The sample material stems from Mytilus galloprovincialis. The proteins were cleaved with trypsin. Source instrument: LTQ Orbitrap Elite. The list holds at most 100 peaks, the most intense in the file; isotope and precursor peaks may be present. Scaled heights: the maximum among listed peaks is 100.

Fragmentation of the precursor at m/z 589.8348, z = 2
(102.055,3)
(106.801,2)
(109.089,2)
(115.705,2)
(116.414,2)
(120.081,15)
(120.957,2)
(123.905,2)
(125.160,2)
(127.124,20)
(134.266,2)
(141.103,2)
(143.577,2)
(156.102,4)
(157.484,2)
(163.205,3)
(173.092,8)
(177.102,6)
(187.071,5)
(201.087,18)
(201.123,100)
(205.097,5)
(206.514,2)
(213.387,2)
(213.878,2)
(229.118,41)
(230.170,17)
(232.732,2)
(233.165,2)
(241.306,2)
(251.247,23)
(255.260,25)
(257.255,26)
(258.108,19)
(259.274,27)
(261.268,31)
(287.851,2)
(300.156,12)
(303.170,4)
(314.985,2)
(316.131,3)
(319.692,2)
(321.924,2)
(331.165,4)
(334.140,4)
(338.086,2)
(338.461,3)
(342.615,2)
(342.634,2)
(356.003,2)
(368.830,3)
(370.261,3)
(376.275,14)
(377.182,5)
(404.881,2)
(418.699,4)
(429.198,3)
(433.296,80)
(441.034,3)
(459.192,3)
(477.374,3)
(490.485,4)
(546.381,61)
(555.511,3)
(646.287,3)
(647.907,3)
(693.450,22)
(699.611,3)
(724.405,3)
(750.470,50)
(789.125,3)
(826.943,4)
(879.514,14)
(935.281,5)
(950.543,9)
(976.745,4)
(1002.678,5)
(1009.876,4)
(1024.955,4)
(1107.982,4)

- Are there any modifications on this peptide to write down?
  Yes. Reportable: a TMT 6/10/11-plex tag on K9.

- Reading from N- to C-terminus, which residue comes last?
  The residue is lysine (K).

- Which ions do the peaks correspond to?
  y1 +K[+229.1629] at 376.275; y2 +G at 433.296; y3 +L at 546.381; y4 +F at 693.450; y5 +G at 750.470; y6 +E at 879.514; y7 +A at 950.543; b2 +DI at 229.118; b3 +A at 300.156; b4 +E at 429.198; a2 at 201.123; int AE-CO at 173.092; int GF-CO at 177.102; int EG at 187.071; int AE at 201.087; int GF at 205.097; int AEG at 258.108; int EGF-H2O at 316.131; int EGF at 334.140; E immonium at 102.055; F immonium at 120.081; intact tag at 230.170; reporter at 127.124

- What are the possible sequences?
    DIAEGFLGK[+229.1629] (0.99)

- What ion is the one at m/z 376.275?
  m/z 376.275 is identified as y1, representing the last residue (K), charge 1+.